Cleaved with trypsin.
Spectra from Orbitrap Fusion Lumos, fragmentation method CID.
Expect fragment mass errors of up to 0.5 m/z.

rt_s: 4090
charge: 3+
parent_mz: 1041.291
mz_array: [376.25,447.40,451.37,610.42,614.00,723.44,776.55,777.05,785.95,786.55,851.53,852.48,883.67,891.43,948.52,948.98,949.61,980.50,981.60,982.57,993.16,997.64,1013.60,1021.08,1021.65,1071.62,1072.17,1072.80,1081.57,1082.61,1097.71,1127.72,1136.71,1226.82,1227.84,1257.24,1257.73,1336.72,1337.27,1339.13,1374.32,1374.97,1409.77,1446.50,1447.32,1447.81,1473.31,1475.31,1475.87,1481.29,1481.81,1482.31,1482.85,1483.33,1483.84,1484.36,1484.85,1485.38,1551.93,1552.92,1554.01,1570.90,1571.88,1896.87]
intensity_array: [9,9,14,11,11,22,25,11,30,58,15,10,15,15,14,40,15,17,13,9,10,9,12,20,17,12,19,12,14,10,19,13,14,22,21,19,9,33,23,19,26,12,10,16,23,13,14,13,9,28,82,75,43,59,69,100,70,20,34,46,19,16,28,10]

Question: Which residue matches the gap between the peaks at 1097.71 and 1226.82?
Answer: The gap is 129.11, which matches glutamate (E), residue mass 129.04.

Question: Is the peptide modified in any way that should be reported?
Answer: Yes; a TMTpro tag on the N-terminus, a TMTpro tag on K9, a TMTpro tag on K16 and a TMTpro tag on K17.

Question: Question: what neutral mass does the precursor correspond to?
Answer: 3120.851 Da, i.e. (m/z − 1.00728) × 3.

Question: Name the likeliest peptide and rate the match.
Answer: [+304.2071]-AAYLQETGK[+304.2071]PLDETLK[+304.2071]K[+304.2071] (prob. 99%)

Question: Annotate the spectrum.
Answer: 451.37 is y1+; 883.67 is y2+; 1097.71 is y4+; 1226.82 is y5+; 614.00 is y5++; 1551.93 is y8+; 776.55 is y8++; 1021.08 is y10++; 1072.17 is y11++; 1257.24 is y14++; 376.25 is b1+; 447.40 is b2+; 610.42 is b3+; 723.44 is b4+; 851.53 is b5+; 980.50 is b6+; 1081.57 is b7+; 1570.90 is b9+; 785.95 is b9++; 948.98 is b12++; 1336.72 is b16++; 1552.92 is b9-H2O+; 891.43 is b16+++ or b11++; 852.48 is b5+ 13C; 1082.61 is b7+ 13C; 1227.84 is y5+ 13C; 1554.01 is b9-H2O+ 13C

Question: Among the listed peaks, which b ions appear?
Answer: b1, b2, b3, b4, b5, b6, b7, b9, b12 and b16.